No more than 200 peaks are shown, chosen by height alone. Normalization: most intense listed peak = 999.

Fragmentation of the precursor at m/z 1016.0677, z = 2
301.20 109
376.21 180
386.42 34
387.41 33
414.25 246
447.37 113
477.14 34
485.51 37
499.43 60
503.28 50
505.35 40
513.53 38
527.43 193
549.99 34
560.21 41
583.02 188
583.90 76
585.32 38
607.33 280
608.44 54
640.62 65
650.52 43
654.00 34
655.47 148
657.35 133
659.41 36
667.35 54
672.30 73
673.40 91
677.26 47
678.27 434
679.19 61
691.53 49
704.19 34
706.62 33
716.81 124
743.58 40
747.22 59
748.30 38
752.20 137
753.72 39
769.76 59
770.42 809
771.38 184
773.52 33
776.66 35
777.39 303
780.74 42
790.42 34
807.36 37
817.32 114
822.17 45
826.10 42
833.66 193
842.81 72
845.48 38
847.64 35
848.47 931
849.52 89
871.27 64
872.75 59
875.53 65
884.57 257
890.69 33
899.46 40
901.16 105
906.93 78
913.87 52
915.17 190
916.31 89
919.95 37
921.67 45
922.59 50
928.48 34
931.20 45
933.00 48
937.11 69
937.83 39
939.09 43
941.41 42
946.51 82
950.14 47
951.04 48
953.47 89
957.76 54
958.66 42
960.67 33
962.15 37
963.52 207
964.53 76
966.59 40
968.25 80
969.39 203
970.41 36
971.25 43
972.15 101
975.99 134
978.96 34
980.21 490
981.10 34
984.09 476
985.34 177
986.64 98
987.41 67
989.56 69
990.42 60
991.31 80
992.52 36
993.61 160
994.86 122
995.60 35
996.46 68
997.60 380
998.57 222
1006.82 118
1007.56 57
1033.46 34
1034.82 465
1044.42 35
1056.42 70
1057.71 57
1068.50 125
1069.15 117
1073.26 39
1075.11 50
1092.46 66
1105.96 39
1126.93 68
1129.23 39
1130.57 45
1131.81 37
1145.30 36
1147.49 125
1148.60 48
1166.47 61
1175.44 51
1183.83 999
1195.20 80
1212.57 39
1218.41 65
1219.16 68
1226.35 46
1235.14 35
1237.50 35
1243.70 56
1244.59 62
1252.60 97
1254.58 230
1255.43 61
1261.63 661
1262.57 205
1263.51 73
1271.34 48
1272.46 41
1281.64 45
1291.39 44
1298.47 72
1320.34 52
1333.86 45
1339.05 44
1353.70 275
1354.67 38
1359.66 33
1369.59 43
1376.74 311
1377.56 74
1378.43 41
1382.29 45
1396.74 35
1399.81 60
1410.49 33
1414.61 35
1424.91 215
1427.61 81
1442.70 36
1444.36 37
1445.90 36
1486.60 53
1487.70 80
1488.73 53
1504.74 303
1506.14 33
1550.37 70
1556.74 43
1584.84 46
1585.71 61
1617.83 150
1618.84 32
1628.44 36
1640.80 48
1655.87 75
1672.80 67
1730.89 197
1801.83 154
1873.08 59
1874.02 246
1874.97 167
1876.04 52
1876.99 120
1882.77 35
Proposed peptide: (tmt)-ALLQDNIADAVAC(cam)AK(tmt) 99%
Mods: a TMT 6/10/11-plex tag on the N-terminus, carbamidomethylation on C13 and a TMT 6/10/11-plex tag on K15
Molecular formula: C82[13C]8H153N21[15N]2O27S
Calculated monoisotopic mass: 2030.1236 Da
Precursor mass error: -1.4 ppm
Intensity explained: 48%
Bonds covered: 14 of 14
From protein: Lysozyme C (LYZ, P61626)
Residues: 101-115
Taxon: Homo sapiens
Peptide ends: one end was not made by the enzyme
Stretches of unproven order: none
Ion assignments:
- b9, 1183.83
- y6, 848.47
- b5, 770.42
- y10, 1261.63
- y4, 678.27
- b7, 997.60
- y11, 1376.74
- y12, 1504.74
- y5, 777.39
- y3, 607.33
- b11, 1353.70
- b6, 884.57
- b2, 414.25
- b10, 1254.58
- b7 isotope, 998.57
- b12, 1424.91
- y7, 963.52
- y10 isotope, 1262.57
- y14, 1730.89
- b3, 527.43
- b5 isotope, 771.38
- y1, 376.21
- y13, 1617.83
- b4, 655.47
- b8, 1068.50
- y9, 1147.49
- y2, 447.37
- b1, 301.20
- y6 isotope, 849.52
- y7-NH3, 946.51
- y12-NH3, 1487.70
- y7 isotope, 964.53
- b14, 1655.87
- y11 isotope, 1377.56
- y10-NH3, 1244.59
- y4 isotope, 679.19
- b10 isotope, 1255.43
- a3, 499.43
- y10-H2O, 1243.70
- y3 isotope, 608.44
- y12-NH3 isotope, 1488.73
- y9 isotope, 1148.60
- b13, 1584.84
- y9-NH3, 1130.57
- b11 isotope, 1354.67
- y11-NH3, 1359.66
- y13 isotope, 1618.84

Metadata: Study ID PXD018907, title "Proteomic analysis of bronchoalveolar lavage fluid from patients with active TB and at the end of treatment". The sample material stems from Homo sapiens. The sample: material: bronchoalveolar lavage fluid supernatant; mixed groups: active TB pretreatment and end of treatment in one TMT set; extract: albumin and IgG depleted, C18 StageTip fractionated peptides; fraction: fraction 7. The proteins were cleaved with trypsin. Note that the data were acquired on Orbitrap Fusion Lumos with CID fragmentation. Expect fragment mass errors of up to 0.5 m/z.